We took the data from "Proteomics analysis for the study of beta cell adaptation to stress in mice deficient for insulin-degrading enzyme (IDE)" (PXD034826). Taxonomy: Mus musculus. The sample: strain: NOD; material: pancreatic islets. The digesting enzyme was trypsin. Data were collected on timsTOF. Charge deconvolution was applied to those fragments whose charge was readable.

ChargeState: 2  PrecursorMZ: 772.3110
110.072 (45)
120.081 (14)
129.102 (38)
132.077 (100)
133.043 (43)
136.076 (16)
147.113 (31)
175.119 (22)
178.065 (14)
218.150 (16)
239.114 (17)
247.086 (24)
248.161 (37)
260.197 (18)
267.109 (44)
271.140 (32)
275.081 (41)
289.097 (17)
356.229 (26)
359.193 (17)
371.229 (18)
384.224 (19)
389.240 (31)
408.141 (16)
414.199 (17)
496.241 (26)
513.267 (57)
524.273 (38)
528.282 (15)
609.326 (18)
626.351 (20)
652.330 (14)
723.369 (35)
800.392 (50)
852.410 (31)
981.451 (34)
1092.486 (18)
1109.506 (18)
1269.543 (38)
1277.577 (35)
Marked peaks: imm. F (120.08), y1-18 (129.10), imm. C(cam) (133.04), y1 (147.11), a2 (247.09), y2 (248.16), b2 (275.08), y3-18 (359.19), y4 (524.27), y5 (652.33), y6 (723.37), y7 (852.41), y8 (981.45), y9-17 (1092.49), y9 (1109.51), y10 (1269.54)
Peptide call: [+57.0215]-GC[+57.0215]C[+57.0215]QEEAQFETK, favoured, 80%